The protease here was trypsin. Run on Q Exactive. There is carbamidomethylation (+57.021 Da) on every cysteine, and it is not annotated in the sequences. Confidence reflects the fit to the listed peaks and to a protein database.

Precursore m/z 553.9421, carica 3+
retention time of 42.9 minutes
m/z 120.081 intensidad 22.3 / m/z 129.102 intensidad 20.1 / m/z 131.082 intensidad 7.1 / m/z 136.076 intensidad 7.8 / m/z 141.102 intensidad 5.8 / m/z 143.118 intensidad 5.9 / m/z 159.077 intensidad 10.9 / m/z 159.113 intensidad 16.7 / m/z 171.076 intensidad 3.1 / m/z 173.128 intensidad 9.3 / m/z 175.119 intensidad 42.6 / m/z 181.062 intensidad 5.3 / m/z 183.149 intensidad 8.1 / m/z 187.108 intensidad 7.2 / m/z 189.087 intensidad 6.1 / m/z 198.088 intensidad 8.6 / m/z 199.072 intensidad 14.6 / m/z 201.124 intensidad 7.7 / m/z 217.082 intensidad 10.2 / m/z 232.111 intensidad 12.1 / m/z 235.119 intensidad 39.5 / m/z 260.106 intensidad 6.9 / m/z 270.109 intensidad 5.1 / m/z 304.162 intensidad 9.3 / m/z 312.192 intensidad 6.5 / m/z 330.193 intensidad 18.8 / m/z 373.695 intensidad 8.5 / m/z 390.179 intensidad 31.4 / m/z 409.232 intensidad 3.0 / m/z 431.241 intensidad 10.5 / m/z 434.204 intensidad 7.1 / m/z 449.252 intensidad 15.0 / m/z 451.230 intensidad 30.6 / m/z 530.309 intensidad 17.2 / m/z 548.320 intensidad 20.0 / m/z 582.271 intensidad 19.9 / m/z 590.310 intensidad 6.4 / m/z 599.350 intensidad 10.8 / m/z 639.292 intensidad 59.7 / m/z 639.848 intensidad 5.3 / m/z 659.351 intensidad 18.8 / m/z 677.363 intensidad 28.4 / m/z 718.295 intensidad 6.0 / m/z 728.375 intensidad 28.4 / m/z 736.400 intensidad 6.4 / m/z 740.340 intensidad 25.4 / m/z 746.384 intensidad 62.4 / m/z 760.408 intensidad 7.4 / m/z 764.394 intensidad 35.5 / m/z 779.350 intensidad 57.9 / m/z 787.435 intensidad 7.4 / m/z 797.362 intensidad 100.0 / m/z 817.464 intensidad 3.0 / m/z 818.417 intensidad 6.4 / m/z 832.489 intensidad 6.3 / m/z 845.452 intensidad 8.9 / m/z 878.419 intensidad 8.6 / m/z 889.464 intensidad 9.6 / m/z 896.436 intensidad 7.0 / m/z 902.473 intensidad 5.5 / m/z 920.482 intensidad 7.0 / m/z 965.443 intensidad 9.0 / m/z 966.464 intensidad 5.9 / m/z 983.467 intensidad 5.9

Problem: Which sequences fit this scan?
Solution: HPLTVESVGTGMFER
Match probability: 99%
Not ruled out: none in contention

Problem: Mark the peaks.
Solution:
* 175.12 = y(1)
* 304.16 = y(2)
* 451.23 = y(3)
* 582.27 = y(4)
* 639.29 = y(5)
* 740.34 = y(6)
* 797.36 = y(7)
* 896.44 = y(8)
* 983.47 = y(9)
* 235.12 = b(2)
* 449.25 = b(4)
* 548.32 = b(5)
* 677.36 = b(6)
* 764.39 = b(7)
* 920.48 = b(9)
* 434.20 = y(3)-17
* 779.35 = y(7)-18
* 390.18 = y(7)-18^2
* 878.42 = y(8)-18
* 965.44 = y(9)-18
* 330.19 = b(3)-18
* 431.24 = b(4)-18
* 530.31 = b(5)-18
* 659.35 = b(6)-18
* 746.38 = b(7)-18
* 373.70 = b(7)-18^2
* 845.45 = b(8)-18
* 902.47 = b(9)-18
* 736.40 = a(7)
* 131.08 = internal GT-28
* 159.08 = internal GT
* 159.11 = internal SV-28
* 173.13 = internal TV-28
* 187.11 = internal SV
* 189.09 = internal ES-28
* 199.07 = internal ES-18
* 201.12 = internal TV
* 217.08 = internal ES
* 312.19 = internal PLT
* 120.08 = immonium F

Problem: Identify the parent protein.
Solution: Diterpenoid dioxygenase (ditF, Q0RK23), residues 244 to 258.